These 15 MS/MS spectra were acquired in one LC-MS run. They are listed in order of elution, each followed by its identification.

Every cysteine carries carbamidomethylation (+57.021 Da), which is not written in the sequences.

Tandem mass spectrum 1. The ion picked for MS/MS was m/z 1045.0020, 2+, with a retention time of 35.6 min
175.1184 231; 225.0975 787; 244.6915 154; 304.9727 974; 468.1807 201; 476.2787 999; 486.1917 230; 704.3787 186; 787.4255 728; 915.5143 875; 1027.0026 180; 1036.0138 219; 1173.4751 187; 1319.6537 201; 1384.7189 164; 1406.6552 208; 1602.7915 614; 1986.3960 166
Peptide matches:
1. HSSSSPVSGTMDKPVDLSTR at M+1: 0.90
Peak annotations: 476.28 y4, 915.51 y8, 225.10 b2, 787.43 y7, 1602.79 y15, 175.12 y1, 486.19 b5, 1319.65 y12, 468.18 b5-H2O, 1173.48 b12

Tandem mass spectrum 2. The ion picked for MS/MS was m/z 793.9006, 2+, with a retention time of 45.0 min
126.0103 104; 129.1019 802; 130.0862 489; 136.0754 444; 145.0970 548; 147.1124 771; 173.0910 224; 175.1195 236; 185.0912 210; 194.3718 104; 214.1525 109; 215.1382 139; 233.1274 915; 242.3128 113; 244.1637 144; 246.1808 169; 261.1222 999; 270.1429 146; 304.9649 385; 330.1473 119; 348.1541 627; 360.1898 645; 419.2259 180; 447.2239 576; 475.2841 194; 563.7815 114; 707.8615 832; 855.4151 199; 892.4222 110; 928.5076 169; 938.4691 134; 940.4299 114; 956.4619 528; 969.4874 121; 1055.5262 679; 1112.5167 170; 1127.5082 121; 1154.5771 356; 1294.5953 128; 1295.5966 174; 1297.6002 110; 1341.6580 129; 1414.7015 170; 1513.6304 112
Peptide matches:
1. TAPYVVTGSVDQTVK, carrying a sodium ion in place of a proton (+21.982 Da) at an undetermined site: 0.90
Peak annotations: 261.12 internal PY, 233.13 internal PY-CO, 707.86 y13(2+), 129.10 y1-H2O, 147.11 y1, 1055.53 y10, 360.19 internal PYV, 145.10 a2, 956.46 y9, 130.09 y1-NH3, 136.08 imm Y, 173.09 b2, 855.42 y8, 475.28 y4, 1112.52 b11, 1414.70 y13, 246.18 y2, 270.14 b3

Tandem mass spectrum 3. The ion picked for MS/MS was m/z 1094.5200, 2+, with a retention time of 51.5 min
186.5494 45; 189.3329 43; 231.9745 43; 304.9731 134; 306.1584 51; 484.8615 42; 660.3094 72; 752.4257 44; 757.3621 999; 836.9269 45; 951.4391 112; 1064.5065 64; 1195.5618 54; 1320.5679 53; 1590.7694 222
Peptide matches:
1. ENQGPAPQGLMIGHPPQEMR at M+1: 0.90
Peak annotations: 757.36 y6, 1590.77 y14, 951.44 y8, 660.31 y5, 1195.56 y10, 306.16 y2

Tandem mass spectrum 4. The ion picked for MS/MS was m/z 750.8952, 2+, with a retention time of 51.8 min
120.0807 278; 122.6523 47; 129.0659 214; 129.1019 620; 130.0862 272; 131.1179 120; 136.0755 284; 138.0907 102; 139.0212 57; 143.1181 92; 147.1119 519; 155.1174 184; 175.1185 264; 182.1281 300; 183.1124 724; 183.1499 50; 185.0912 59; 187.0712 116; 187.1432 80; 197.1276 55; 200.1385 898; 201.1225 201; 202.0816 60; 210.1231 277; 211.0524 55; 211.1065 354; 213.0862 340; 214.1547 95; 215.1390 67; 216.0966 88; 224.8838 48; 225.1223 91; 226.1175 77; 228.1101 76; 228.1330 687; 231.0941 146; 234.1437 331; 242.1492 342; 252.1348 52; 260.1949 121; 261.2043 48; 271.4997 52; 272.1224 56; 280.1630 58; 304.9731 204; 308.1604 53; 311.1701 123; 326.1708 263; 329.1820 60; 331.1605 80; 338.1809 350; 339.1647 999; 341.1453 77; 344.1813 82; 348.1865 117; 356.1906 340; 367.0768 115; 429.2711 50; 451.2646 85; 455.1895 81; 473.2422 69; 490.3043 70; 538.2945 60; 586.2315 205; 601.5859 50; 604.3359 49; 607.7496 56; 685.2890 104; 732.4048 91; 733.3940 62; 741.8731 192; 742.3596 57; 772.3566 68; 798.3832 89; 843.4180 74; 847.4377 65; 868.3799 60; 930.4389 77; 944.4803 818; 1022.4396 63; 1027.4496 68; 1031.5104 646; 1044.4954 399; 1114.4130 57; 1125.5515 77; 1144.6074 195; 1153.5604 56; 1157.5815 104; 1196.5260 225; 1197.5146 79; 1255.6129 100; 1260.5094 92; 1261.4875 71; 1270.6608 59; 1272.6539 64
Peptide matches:
1. QVQLSPDQNMVIK at M+1: 0.99
Peak annotations: 339.16 b3-NH3, 200.14 a2, 944.48 y8, 183.11 internal LS-H2O, 228.13 b2, 1031.51 y9, 129.10 y1-H2O, 147.11 y1, 211.11 b2-NH3, 338.18 b3-H2O, 242.15 internal QL, 213.09 internal PD, 356.19 b3, 210.12 b2-H2O, 130.09 y1-NH3, 201.12 internal LS, 1144.61 y10, 741.87 prec-NH3(2+), 311.17 internal QLS-H2O, 260.19 y2, 685.29 internal PDQNMV, 1255.61 y11-NH3, 214.15 internal QL-CO, 732.40 y6, 451.26 b4-H2O, 341.15 internal PDQ, 490.30 y4, 847.44 y7, 1272.65 y11, 538.29 b5-H2O, 329.18 internal QLS, 185.09 internal SP

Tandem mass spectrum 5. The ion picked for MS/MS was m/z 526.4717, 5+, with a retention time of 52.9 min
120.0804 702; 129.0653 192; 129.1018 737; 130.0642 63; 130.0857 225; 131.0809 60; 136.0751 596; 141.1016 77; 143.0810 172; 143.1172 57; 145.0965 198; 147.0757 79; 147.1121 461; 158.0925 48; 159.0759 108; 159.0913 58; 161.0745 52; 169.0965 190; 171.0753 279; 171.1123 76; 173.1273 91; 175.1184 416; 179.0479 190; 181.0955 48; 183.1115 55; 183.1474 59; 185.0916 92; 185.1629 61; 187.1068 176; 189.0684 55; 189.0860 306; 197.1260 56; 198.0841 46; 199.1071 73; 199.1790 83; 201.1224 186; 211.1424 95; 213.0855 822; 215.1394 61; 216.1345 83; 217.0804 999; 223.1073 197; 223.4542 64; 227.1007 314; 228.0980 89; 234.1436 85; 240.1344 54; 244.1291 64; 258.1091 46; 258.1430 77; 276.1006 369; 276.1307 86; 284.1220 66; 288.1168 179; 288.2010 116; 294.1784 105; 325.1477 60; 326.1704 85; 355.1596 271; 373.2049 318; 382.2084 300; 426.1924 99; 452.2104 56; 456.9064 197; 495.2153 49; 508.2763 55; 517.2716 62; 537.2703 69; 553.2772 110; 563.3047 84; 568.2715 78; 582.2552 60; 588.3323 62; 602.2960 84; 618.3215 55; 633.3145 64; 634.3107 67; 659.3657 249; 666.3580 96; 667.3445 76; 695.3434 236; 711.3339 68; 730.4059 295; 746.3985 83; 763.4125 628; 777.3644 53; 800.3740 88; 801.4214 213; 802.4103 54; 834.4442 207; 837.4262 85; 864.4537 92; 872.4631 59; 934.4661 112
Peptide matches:
1. ASSAGAHLPAAPDLPEQAAAAAASKPEK at M+1: 0.90
Peak annotations: 129.10 y1-H2O, 147.11 y1, 373.20 y3, 730.41 y7, 659.37 y6, 695.34 b8, 130.09 y1-NH3, 456.91 y14(3+), 187.11 y3(2+), 934.47 b11, 159.08 b2, 228.10 b3-H2O, 258.14 y2-H2O, 667.34 a8, 588.33 y5, 131.08 a2, 582.26 b7

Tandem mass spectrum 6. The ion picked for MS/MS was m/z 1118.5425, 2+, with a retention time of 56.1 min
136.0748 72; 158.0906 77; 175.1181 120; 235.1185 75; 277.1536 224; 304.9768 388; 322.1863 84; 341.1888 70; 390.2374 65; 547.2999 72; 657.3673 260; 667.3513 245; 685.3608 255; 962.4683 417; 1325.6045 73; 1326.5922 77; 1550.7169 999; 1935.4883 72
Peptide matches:
1. LYLASHPQYAEPGAEAAFSGR at M+1: 0.90
Peak annotations: 1550.72 y15, 962.47 y10, 657.37 a6, 685.36 b6, 667.35 b6-H2O, 277.15 b2, 175.12 y1, 158.09 y1-NH3, 235.12 internal HP, 1325.60 y13, 136.07 imm Y, 390.24 b3

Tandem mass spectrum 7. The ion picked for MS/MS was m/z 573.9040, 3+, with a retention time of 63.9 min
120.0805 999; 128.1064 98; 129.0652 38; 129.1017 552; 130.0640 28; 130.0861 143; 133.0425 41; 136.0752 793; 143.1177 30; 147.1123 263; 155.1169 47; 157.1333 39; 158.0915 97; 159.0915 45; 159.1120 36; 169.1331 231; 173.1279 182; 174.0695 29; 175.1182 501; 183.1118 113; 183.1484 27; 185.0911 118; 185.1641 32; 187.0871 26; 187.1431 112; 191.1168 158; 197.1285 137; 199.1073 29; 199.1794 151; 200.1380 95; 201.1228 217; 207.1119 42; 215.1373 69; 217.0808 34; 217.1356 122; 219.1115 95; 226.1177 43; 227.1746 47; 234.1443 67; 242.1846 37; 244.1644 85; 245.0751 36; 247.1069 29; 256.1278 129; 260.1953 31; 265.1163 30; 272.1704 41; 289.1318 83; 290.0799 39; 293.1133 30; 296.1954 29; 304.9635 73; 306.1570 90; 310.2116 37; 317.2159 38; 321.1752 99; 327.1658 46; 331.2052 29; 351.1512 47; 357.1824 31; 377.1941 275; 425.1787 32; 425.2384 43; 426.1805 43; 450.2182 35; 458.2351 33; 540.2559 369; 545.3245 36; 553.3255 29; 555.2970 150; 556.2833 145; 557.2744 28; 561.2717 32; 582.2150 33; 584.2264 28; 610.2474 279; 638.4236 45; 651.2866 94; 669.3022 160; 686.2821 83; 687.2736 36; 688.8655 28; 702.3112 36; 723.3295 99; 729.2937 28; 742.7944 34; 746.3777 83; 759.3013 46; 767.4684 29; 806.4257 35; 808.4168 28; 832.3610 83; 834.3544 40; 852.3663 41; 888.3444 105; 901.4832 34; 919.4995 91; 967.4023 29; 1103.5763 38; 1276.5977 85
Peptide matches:
1. FAQPGSFEYEYAMR with an aluminium ion in place of three protons (+23.958 Da); the site is not settled: 0.90
Peak annotations: 120.08 imm F, 136.08 imm Y, 175.12 y1, 540.26 y4, 377.19 y3, 669.30 y5, 191.12 a2, 888.34 b8, 158.09 y1-NH3, 219.11 b2, 651.29 y5-H2O, 306.16 y2, 289.13 y2-NH3, 832.36 y6, 226.12 internal QP, 687.27 y11(2+), 742.79 y12-NH3(2+), 265.12 internal YE-CO, 293.11 internal YE

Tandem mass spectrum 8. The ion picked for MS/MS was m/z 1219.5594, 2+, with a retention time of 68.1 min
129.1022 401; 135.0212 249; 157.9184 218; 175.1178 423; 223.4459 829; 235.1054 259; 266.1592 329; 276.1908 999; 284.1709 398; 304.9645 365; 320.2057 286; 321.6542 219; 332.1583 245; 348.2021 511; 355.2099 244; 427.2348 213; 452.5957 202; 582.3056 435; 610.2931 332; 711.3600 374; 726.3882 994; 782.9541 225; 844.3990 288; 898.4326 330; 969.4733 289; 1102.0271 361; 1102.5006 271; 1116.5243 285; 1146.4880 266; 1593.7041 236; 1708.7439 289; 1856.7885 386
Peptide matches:
1. SFPLHFDENSFFAGDKNEAHK at M+1: 0.99
Peak annotations: 726.39 y6, 348.20 internal PLH, 582.31 b5, 129.10 y1-H2O, 284.17 y2, 711.36 b6-H2O, 1102.03 y19(2+), 610.29 internal PLHFD, 898.43 y8, 266.16 y2-H2O, 969.47 y9, 1708.74 y15, 844.40 b7, 1116.52 y10, 235.11 b2, 332.16 b3, 355.21 y3, 1593.70 y14, 427.23 b4-H2O

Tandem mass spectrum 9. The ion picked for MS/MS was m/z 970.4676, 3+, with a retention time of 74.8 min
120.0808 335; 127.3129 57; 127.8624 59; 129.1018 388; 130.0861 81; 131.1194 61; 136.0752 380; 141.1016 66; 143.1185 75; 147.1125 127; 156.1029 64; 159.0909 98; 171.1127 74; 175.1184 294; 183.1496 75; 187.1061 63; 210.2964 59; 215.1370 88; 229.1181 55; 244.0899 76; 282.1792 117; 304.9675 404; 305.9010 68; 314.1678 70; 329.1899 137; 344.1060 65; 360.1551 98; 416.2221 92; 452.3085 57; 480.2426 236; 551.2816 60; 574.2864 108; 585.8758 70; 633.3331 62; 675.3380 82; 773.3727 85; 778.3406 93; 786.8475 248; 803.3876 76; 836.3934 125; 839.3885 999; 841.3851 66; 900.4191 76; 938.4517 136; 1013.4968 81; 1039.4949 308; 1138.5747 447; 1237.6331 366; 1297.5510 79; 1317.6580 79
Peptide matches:
1. M(ox)KETAHSVLGSDANDVVVTVPFDFGEK at M+1: 0.90
Peak annotations: 839.39 y7, 1138.57 y10, 129.10 y1-H2O, 1237.63 y11, 120.08 imm F, 1039.49 y9, 786.85 b15(2+), 480.24 y4, 938.45 y8, 147.11 y1, 836.39 b16(2+), 360.16 internal PFD, 778.34 b15-NH3(2+), 1013.50 b9, 130.09 y1-NH3, 900.42 b8, 143.12 internal LG-CO, 171.11 internal LG, 314.17 internal DVV, 187.11 internal SV

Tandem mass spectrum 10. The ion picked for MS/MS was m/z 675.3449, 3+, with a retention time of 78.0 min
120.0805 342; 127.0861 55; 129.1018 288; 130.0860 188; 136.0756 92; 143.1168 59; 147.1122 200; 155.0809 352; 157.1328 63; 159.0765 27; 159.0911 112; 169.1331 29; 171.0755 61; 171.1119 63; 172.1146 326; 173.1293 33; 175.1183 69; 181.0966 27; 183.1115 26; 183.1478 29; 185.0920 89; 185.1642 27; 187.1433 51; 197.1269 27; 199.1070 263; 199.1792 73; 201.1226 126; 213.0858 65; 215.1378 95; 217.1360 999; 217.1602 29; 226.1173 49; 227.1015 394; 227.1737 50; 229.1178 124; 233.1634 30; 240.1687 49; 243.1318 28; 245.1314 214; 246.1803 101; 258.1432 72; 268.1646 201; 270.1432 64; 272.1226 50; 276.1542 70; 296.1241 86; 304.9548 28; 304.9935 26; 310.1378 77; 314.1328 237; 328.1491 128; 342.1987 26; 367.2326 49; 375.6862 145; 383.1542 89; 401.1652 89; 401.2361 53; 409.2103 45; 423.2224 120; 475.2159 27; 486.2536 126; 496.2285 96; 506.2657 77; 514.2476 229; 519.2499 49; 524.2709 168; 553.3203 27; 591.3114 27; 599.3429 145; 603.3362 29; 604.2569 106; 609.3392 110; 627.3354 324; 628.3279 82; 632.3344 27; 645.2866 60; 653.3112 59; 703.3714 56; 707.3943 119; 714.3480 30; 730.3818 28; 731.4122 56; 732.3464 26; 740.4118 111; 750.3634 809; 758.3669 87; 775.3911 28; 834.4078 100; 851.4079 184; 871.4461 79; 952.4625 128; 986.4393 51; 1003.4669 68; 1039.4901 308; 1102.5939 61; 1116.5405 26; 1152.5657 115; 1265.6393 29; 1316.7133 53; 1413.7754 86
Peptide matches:
1. MLPESSLLLSTTPETFEK at M+1: 0.99
Peak annotations: 217.14 a2, 750.36 y6, 120.08 imm F, 627.34 internal PESSLL, 1039.49 y9, 129.10 y1-H2O, 314.13 internal PES, 514.25 internal PESSL, 245.13 b2, 147.11 y1, 130.09 y1-NH3, 851.41 y7, 524.27 y4, 375.69 y6(2+), 328.15 internal TPE, 952.46 y8, 423.22 y3, 1152.57 y10, 604.26 internal PETFE, 401.17 internal PESS, 758.37 b7, 296.12 internal PES-H2O, 871.45 b8, 506.27 y4-H2O, 310.14 internal TPE-H2O, 258.14 y2-H2O, 276.15 y2, 645.29 b6, 653.31 y5, 401.24 internal SSLL, 1265.64 y11, 730.38 a7, 475.22 internal PETF, 732.35 y6-H2O

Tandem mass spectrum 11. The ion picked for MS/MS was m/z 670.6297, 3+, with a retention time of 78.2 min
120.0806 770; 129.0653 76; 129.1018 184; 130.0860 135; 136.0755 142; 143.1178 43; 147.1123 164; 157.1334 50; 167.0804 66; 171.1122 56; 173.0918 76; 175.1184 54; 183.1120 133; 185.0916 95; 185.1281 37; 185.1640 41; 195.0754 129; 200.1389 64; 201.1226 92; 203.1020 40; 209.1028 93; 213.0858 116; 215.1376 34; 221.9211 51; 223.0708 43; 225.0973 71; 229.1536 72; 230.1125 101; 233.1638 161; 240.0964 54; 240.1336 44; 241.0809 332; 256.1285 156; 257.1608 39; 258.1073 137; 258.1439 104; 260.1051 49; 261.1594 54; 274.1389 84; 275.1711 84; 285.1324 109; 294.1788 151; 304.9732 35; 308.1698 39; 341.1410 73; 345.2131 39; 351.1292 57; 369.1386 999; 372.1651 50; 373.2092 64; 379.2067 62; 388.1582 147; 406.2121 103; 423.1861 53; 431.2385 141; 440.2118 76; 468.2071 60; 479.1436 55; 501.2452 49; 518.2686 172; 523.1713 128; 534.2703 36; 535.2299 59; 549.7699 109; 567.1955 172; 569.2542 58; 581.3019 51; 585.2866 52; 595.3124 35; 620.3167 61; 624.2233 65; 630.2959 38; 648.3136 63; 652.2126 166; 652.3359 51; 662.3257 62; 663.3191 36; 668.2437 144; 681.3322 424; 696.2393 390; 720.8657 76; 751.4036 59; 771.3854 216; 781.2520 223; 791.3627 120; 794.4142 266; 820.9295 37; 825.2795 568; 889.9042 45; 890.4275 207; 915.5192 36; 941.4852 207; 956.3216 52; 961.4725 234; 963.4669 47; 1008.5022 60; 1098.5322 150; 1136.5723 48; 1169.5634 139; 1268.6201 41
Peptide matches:
1. TQPTDEEMLFIYSHFK + an aluminium ion in place of three protons (+23.958 Da) (site open): 0.90
Peak annotations: 120.08 imm F, 825.28 b7, 681.33 y5, 696.24 b6, 794.41 y6, 941.49 y7, 129.10 y1-H2O, 518.27 y4, 567.20 b5, 147.11 y1, 294.18 y2, 388.16 internal YSH, 668.24 a6, 136.08 imm Y, 431.24 y3, 130.09 y1-NH3, 213.09 b2-NH3, 230.11 b2, 535.23 internal YSHF, 956.32 b8, 372.17 internal SHF, 501.25 y4-NH3, 663.32 y5-H2O

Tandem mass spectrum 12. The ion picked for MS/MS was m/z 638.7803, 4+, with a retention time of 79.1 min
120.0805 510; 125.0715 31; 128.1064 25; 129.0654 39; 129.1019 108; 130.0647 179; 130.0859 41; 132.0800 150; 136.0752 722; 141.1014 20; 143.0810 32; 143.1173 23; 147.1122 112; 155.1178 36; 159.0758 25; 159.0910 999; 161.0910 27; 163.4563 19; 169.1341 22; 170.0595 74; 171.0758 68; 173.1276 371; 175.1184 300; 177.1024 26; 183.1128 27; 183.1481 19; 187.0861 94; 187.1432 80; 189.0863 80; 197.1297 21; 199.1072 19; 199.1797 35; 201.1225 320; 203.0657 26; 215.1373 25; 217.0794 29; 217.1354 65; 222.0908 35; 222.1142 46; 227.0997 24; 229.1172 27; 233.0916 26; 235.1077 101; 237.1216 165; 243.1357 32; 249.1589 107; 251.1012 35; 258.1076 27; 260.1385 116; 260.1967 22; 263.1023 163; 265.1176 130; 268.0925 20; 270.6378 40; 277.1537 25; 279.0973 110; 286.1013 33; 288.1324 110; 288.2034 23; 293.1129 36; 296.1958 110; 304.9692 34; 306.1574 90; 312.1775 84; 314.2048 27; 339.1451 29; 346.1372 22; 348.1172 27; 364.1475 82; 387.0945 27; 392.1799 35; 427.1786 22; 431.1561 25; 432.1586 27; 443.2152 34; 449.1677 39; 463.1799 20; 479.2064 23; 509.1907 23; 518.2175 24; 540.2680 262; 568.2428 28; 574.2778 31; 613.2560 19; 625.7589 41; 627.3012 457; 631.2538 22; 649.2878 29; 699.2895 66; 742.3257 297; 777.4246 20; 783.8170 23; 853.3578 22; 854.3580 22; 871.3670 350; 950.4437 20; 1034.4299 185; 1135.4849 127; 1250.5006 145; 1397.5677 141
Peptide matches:
1. LSIYDSTSTWFDTYEDSPMHR at M+1: 0.99
Peak annotations: 159.09 imm W, 136.08 imm Y, 120.08 imm F, 627.30 y5, 173.13 a2, 871.37 y7, 201.12 b2, 175.12 y1, 742.33 y6, 540.27 y4, 1034.43 y8, 237.12 internal TY-CO, 263.10 internal FD, 1250.50 y10, 1397.57 y11, 265.12 internal TY, 1135.48 y9, 260.14 internal TW-CO, 296.20 b3-H2O, 279.10 internal YD, 288.13 internal TW, 249.16 internal IY-CO, 235.11 internal FD-CO, 312.18 y2, 364.15 internal FDT, 189.09 internal ST, 171.08 internal ST-H2O, 699.29 y11(2+), 222.11 y3(2+), 625.76 y10(2+), 270.64 y4(2+), 293.11 internal YE, 251.10 internal YD-CO, 392.18 internal IYD, 443.22 y3, 574.28 b5-H2O, 217.08 internal DT, 568.24 y9(2+), 183.11 b2-H2O, 161.09 internal ST-CO, 314.20 b3, 203.07 internal DS, 431.16 internal DSPM, 277.15 internal IY, 783.82 y12-NH3(2+), 346.14 internal FDT-H2O, 854.36 y7-H2O iso1, 427.18 y7-H2O(2+), 853.36 y7-H2O, 950.44 b9-H2O

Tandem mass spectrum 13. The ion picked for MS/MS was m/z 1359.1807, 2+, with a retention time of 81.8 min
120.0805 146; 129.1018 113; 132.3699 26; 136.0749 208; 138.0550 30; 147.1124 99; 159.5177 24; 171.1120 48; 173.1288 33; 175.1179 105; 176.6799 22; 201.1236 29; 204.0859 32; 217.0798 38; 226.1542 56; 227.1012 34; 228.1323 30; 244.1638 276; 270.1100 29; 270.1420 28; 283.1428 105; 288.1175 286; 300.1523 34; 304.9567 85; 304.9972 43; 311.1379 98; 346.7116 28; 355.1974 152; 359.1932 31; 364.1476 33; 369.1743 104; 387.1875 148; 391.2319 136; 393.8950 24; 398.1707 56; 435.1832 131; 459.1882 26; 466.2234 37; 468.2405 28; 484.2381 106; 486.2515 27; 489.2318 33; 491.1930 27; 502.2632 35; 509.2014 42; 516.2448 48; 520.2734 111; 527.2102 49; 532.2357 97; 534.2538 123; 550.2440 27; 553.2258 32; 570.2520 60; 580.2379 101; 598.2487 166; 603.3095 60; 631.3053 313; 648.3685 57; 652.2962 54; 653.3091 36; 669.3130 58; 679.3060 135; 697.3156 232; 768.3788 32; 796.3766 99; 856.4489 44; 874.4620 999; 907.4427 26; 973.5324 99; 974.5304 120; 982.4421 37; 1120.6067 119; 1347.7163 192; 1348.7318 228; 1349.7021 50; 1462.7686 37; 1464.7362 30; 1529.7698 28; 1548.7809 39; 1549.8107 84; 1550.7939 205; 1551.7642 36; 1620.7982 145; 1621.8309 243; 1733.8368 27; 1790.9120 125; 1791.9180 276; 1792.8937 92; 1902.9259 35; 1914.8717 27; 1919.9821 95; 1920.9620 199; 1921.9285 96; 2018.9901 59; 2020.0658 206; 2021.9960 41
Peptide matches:
1. YFSEAVVEGLASDGGLFVPEKEFPK at M+2: 0.99
Peak annotations: 874.46 y7, 631.31 internal PEKEF, 288.12 internal SEA, 244.16 y2, 1791.92 y17 iso1, 697.32 b6, 136.07 imm Y, 1347.72 y12, 598.25 b5, 355.20 internal PEK, 387.19 internal EKE, 120.08 imm F, 1620.80 y15, 391.23 y3, 679.31 b6-H2O, 435.18 internal FSEA, 1790.91 y17, 534.25 internal EKEF, 974.53 y8 iso1, 1120.61 y9, 129.10 y1-H2O, 520.27 y4, 484.24 internal PEKE, 283.14 a2, 369.17 internal EKE-H2O, 580.24 b5-H2O, 973.53 y8, 796.38 b7, 147.11 y1, 311.14 b2, 1919.98 y18, 570.25 a5, 648.37 y5, 398.17 b3, 226.15 y2-H2O, 527.21 b4, 171.11 internal AV, 856.45 y7-H2O, 509.20 b4-H2O, 217.08 internal SE, 1462.77 y13, 982.44 b9, 502.26 y4-H2O, 1902.93 y18-NH3, 300.15 internal EAV, 227.10 internal PE, 364.15 internal FSE, 228.13 internal GGL

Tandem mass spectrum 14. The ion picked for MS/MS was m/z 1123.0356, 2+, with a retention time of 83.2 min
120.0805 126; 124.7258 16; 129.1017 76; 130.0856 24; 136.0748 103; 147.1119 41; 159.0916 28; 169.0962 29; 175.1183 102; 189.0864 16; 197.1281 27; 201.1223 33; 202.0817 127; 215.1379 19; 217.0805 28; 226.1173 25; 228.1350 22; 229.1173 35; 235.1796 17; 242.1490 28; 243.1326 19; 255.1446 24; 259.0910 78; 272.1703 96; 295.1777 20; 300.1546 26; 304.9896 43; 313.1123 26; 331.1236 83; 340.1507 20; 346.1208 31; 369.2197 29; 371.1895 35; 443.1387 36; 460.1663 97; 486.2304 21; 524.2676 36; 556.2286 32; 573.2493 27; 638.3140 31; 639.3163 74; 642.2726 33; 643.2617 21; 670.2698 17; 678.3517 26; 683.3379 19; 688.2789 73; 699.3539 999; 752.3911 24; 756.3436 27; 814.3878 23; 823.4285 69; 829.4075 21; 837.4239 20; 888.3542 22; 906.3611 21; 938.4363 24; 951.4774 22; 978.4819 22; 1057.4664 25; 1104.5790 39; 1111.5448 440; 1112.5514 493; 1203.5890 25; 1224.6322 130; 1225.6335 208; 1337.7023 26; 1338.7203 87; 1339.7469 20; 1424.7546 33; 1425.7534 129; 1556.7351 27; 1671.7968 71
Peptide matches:
1. NSEELDMSILPSLDPGSWPR at M+2: 0.99
Peak annotations: 699.35 y6, 1112.55 y10 iso1, 1111.54 y10, 1225.63 y11 iso1, 1224.63 y11, 1425.75 y13 iso1, 202.08 b2, 175.12 y1, 460.17 b4, 272.17 y2, 331.12 b3, 259.09 internal EE, 688.28 b6, 443.14 b4-NH3, 229.12 internal LD, 201.12 internal SI, 1424.75 y13, 556.23 b5-NH3, 346.12 internal SEE, 217.08 internal SE, 159.09 imm W, 573.25 b5, 313.11 b3-H2O, 255.14 y2-NH3, 814.39 y7, 243.13 internal EL, 215.14 internal EL-CO, 670.27 b6-H2O, 189.09 internal SE-CO

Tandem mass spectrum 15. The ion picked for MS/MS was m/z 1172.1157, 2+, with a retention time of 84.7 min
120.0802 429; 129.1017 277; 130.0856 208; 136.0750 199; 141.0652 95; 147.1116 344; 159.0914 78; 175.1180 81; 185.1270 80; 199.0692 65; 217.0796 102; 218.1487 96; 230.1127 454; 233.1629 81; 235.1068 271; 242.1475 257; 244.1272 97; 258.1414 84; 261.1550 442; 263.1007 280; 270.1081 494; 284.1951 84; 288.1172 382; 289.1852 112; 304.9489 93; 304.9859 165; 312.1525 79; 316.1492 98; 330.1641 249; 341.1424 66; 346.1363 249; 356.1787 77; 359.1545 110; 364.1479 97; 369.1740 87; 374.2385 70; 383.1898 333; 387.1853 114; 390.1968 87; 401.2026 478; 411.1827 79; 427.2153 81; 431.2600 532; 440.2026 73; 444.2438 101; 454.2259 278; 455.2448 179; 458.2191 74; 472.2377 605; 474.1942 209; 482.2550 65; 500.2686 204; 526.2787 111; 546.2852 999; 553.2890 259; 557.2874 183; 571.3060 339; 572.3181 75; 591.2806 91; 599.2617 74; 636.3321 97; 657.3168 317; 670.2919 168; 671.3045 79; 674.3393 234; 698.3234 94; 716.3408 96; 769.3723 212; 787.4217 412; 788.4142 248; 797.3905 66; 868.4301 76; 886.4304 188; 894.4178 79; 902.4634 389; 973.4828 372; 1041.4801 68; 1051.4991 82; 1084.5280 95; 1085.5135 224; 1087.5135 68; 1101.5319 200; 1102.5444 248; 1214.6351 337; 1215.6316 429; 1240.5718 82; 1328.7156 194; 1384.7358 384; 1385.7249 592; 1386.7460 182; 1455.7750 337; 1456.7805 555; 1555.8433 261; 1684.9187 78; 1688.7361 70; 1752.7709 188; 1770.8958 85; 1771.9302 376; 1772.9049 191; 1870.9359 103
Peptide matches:
1. ASELAVSEVAGLLQADLQN(deam)GLNK at M+2: 0.90
Peak annotations: 546.29 y5, 472.24 b5, 1456.78 y14 iso1, 431.26 y4, 270.11 b3-H2O, 401.20 b4, 261.16 y2, 1215.63 y11 iso1, 787.42 y7, 902.46 y8, 1384.74 y13, 288.12 b3, 973.48 y9, 147.11 y1, 571.31 b6, 1214.64 y11, 1455.78 y14, 383.19 b4-H2O, 657.32 y6-NH3, 454.23 b5-H2O, 129.10 y1-H2O, 553.29 b6-H2O, 242.15 internal LQ, 330.16 internal SEL, 1102.54 y10 iso1, 674.34 y6, 769.37 b8-H2O, 130.09 y1-NH3, 1101.53 y10, 387.19 internal AVSE, 217.08 internal SE, 444.24 a5, 316.15 internal VSE, 244.13 y2-NH3, 1084.53 y10-NH3, 141.07 b2-H2O, 1770.90 y17, 258.14 internal AVS, 284.20 internal LAV, 185.13 internal LA, 312.15 internal SEL-H2O, 868.43 b9-H2O, 374.24 y3, 199.07 internal SE-H2O

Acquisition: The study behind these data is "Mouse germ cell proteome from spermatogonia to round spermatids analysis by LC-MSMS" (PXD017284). In terms of species, the sample is from Mus musculus. Sample details: material: male germ cells; fraction: fraction 2. The enzyme used for digestion was trypsin. Acquisition details: instrument Q Exactive HF, fragmentation HCD.